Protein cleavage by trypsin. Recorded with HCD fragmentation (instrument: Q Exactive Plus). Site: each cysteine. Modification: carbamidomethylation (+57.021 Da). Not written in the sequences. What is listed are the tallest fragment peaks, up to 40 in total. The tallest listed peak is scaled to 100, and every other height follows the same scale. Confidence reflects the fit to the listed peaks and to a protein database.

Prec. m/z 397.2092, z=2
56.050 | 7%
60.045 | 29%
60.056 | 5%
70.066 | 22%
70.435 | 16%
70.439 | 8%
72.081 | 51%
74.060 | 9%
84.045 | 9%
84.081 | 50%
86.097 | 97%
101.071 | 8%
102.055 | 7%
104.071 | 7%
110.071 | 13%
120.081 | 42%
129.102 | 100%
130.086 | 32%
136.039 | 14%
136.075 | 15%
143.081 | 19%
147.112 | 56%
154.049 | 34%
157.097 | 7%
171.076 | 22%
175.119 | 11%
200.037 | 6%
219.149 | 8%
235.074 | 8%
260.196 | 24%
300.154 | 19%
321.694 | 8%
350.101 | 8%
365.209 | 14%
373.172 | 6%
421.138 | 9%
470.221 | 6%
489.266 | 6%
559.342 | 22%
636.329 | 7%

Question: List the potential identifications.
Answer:
* SM(ox)DAILK 99%

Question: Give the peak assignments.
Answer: 147.112: y1, 260.196: y2, 559.342: y5, 235.074: b2, 350.101: b3, 421.138: b4, 129.102: y1-H2O, 130.086: y1-NH3, 171.076: b2-CH4SO, 470.221: b5-CH4SO, 60.045: a1, 365.209: precursor-CH4SO++, 300.154: internal DAI, 84.081: imm. K-NH3, 86.097: imm. L/I

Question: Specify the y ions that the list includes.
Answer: y1, y2 and y5.